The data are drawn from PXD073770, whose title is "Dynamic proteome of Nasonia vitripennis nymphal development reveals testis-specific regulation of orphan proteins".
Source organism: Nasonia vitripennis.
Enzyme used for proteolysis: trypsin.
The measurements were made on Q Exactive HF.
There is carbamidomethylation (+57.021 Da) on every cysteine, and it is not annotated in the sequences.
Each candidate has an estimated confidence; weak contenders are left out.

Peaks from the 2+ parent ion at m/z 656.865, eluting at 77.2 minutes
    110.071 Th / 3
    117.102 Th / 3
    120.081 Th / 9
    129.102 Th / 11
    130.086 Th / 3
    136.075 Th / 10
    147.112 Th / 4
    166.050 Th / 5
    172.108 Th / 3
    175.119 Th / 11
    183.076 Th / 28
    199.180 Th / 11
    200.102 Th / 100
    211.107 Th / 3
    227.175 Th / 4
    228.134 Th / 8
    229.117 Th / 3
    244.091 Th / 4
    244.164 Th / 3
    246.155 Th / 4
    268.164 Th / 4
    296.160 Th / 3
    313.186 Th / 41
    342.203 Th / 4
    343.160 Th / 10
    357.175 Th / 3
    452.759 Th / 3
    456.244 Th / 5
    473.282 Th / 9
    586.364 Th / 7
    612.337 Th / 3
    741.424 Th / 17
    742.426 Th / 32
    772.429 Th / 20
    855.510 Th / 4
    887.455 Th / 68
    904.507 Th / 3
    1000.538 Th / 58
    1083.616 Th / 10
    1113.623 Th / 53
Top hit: AQLIDDALNLAR, near certain
PTMs: none
Formula: C56H97N17O19
Matched intensity: 74%
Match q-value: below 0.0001
Neutral mass: 1311.715 Da
Residues whose order the peaks leave open: A1-Q2, D6-A7, N9-L10
Assigned peaks: 175.119 = y1; 246.155 = y2; 473.282 = y4; 586.364 = y5; 772.429 = y7; 887.455 = y8; 1000.538 = y9; 1113.623 = y10; 200.102 = b2; 313.186 = b3; 612.337 = y11-H2O^2; 183.076 = b2-NH3; 296.160 = b3-NH3; 172.108 = a2; 199.180 = internal LI-CO; 227.175 = internal LI; 228.134 = internal LN; 229.117 = internal ID; 342.203 = internal LID